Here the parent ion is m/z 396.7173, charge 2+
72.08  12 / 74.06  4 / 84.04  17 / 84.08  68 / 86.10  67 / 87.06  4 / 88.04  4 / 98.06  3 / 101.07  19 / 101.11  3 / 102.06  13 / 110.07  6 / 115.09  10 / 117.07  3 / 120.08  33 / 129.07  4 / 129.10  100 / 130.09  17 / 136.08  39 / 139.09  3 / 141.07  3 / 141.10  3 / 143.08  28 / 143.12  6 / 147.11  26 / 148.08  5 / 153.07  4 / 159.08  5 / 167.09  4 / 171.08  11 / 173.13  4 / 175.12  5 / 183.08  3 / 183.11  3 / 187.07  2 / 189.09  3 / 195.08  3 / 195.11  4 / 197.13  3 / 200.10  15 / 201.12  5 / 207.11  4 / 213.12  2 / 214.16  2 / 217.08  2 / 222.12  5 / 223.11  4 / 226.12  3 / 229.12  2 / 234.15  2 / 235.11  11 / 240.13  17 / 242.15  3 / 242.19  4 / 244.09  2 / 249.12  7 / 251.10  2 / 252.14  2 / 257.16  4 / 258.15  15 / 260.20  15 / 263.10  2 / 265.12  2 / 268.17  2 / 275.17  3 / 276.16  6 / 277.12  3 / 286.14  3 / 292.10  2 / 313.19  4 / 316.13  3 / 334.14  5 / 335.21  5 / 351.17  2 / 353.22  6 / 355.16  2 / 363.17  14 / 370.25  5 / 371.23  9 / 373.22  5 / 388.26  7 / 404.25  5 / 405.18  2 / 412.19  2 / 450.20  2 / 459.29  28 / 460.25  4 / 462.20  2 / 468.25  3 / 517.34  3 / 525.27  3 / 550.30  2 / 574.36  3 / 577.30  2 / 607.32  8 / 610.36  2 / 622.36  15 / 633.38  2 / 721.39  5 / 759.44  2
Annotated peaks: y1 +K at 147.11; b2 +TG at 159.08; b3 +V at 258.15; b4 +I at 371.23; y1-H2O at 129.10; y1-NH3 at 130.09; y2-NH3 at 277.12; y3-NH3 at 405.18; b2-H2O at 141.07; b3-H2O at 240.13; b4-H2O at 353.22; a1 at 74.06; V immonium at 72.08; Q-NH3 immonium at 84.04; K-NH3 immonium at 84.08; L/I immonium at 86.10; Q immonium at 101.07; K immonium at 101.11
First choice: TGVIQM(+15.99)K
Certainty: confident
PTMs: oxidation on M6 | Theoretical neutral mass: 791.4211 Da | Precursor mass error: -1.4 ppm | Share of listed intensity explained: 45% | Bonds covered: 4 of 6 | Residues the ladder does not order: T1-G2, Q5-M6

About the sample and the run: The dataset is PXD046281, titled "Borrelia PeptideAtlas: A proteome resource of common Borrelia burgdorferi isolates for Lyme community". Sample origin: Borreliella burgdorferi. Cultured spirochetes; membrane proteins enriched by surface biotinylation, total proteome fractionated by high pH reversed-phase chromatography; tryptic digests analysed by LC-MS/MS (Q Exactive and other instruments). Sample details: run type: fraction series; strain: B31-5A4; extract: total proteome, high pH reversed-phase fractionation; fraction: fraction 10.